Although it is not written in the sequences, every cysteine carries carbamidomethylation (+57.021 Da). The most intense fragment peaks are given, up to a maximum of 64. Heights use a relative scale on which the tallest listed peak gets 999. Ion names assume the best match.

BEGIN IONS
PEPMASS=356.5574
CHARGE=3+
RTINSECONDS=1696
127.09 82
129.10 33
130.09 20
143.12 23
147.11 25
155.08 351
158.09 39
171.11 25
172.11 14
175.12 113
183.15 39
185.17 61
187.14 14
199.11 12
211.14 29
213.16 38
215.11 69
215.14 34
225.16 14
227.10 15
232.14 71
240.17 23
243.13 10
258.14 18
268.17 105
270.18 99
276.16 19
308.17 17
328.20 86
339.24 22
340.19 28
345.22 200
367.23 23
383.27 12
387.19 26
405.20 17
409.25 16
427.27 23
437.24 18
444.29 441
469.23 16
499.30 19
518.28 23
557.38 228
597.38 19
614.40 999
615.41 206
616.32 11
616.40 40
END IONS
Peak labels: y1+ (175.12); y1-NH3+ (158.09)
Peptide candidates:
1) AEVIAALKPR (prob. 45%)
Observed mass: 1066.650 Da

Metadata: Organism(s): Moorella thermoacetica ATCC 39073. Conditions of this sample: strain: ATCC 39073. The peptides come from proteins digested with trypsin. Run on Orbitrap Fusion Lumos, fragmented with HCD.